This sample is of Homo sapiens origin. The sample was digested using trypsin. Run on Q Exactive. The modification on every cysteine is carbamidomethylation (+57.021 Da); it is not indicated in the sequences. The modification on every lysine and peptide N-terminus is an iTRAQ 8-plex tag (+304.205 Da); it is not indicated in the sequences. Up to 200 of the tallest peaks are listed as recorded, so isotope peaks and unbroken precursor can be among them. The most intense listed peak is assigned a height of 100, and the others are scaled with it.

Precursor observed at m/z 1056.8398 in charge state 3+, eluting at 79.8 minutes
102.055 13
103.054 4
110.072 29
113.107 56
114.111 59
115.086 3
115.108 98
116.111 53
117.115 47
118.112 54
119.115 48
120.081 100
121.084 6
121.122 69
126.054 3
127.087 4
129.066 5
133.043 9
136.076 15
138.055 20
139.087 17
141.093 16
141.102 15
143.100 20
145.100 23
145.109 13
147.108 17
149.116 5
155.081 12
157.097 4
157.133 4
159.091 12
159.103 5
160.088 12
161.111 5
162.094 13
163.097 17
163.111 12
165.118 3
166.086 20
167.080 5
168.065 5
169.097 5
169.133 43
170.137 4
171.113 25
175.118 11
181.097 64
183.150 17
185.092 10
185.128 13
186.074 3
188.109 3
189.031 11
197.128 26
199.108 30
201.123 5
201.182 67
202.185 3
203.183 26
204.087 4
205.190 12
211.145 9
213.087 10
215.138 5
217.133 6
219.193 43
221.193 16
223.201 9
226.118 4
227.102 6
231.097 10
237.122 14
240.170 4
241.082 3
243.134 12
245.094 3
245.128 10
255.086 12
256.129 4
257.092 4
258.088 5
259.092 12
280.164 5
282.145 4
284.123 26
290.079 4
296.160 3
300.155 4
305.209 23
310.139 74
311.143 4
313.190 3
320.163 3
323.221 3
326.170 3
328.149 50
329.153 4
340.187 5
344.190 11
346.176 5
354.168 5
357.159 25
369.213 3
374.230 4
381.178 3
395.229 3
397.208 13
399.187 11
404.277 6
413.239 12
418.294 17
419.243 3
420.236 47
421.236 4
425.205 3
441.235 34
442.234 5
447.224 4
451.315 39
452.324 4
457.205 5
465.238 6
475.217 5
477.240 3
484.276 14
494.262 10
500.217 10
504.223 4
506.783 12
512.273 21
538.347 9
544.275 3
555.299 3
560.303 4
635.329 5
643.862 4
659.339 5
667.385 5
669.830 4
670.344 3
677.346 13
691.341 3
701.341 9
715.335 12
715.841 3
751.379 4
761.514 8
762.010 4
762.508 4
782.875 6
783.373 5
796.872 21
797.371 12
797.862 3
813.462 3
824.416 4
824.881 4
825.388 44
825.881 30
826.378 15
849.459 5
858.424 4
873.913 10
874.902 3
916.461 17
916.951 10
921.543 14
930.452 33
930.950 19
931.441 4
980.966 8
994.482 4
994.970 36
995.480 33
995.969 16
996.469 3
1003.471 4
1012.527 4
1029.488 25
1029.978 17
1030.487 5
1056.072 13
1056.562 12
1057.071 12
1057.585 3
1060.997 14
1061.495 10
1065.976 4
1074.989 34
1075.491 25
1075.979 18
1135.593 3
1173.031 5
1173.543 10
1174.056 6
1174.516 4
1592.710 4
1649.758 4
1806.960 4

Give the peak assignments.
y1	166.086
y2	237.122
y6	677.346
y7	824.416
b1	420.236
b3++	506.783
b5++	635.329
b6++	715.335
b7	1592.710
b7++	796.872
b8	1649.758
b8++	825.388
b9++	873.913
b10++	930.452
b11++	994.970
b12++	1074.989
b14++	1173.031
y6-H2O	659.339
b12-H2O++	1065.976
Imm-E	102.055
Imm-C(cam)	133.043
Imm-Y	136.076
tag ion	305.209
reporter	113.107
reporter	114.111
reporter	115.108
reporter	116.111
reporter	117.115
reporter	118.112
reporter	119.115
reporter	121.122
b1 iso1	421.236
b6++ iso1	715.841
b7++ iso1	797.371
b10++ iso1	930.950
b11++ iso1	995.480
b12++ iso1	1075.491
b14++ iso1	1173.543

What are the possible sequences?
DKCPCCYGPLECPVFPTELAF
P(correct): 0.99